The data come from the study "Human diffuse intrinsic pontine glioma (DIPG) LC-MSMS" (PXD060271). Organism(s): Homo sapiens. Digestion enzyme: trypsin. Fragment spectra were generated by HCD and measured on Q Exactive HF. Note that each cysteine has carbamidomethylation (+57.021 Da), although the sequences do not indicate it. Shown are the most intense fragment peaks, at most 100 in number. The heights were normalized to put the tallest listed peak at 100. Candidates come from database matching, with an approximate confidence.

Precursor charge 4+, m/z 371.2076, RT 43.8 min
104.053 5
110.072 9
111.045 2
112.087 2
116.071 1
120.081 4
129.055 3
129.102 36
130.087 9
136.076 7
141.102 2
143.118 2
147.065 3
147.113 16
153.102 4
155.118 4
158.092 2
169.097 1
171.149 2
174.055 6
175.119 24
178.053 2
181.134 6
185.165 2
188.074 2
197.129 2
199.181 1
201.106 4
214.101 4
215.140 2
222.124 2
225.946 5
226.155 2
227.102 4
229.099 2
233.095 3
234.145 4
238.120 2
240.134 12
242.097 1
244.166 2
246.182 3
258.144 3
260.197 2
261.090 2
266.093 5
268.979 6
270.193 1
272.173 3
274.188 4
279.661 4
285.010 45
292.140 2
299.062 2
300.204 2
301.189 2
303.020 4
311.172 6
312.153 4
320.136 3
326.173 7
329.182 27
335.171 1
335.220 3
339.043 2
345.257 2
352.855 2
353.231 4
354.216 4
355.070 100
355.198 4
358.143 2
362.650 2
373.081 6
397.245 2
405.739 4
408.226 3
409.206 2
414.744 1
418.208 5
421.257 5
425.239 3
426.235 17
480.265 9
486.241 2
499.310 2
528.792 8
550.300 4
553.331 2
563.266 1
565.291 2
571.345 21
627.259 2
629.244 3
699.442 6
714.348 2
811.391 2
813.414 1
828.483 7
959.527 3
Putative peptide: KEAPPMEKPEVVK (confidence 99%)
Modifications: none | Chemical formula: C66H112N16O20S | Precursor mass error: +3.6 ppm | Bonds covered: 9 of 12 | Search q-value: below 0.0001 | Taxon: Homo sapiens | Precursor neutral mass: 1480.801 Da
Fragment matches: 104.053 immonium M; 129.102 y1-H2O; 130.087 y1-NH3; 147.113 y1; 240.134 b2-H2O; 246.182 y2; 258.144 b2; 301.189 a3; 311.172 b3-H2O; 312.153 b3-NH3; 326.173 int PEV; 329.182 b3; 355.198 int EKP; 358.143 int PME; 405.739 y7-H2O 2+; 408.226 b4-H2O; 409.206 b4-NH3; 414.744 y7 2+; 425.239 int PEVV; 426.235 b4; 480.265 y8 2+; 486.241 int PMEK; 528.792 y9 2+; 553.331 y5-H2O; 571.345 y5; 699.442 y6; 828.483 y7; 959.527 y8